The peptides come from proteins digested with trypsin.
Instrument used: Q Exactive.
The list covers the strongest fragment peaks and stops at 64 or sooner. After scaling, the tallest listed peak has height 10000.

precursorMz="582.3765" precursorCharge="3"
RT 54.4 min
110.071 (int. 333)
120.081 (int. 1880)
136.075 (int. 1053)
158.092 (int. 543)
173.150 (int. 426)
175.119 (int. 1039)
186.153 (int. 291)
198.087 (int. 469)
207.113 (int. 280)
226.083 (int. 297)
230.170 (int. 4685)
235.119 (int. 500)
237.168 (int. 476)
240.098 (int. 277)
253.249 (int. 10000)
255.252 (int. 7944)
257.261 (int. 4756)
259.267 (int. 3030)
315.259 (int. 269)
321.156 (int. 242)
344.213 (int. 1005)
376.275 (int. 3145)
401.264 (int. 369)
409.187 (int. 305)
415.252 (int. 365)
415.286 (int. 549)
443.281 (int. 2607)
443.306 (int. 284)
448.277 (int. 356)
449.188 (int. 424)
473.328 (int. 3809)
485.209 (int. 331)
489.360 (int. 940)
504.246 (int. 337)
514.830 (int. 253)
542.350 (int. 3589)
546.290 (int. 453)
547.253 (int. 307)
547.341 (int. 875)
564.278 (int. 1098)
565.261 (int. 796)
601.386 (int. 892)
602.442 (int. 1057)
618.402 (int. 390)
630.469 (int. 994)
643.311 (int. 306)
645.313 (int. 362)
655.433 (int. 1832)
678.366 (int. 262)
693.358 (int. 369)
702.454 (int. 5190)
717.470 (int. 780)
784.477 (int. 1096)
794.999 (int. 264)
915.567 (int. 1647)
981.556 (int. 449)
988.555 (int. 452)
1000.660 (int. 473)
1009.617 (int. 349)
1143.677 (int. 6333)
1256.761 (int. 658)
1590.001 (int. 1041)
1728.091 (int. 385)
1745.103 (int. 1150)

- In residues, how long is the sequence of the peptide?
  A total of 9 residues.

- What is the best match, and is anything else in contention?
  - [TMT6plex]-K[TMT6plex]DVNLDLIK[TMT6plex]: 99%

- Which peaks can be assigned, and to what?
  y1 376.275; y2 489.360; y3 602.442; y4 717.470; b2 702.454; b3 2+ 401.264; b4 915.567; b5 2+ 514.830; b6 1143.677; b7 1256.761; parent 1745.103; cleaved tag 230.170

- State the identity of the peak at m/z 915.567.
  The signal at m/z 915.567 is annotated b4: the first 4 residues (KDVN), charge 1+.

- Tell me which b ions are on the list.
  b2, b3, b4, b5, b6 and b7.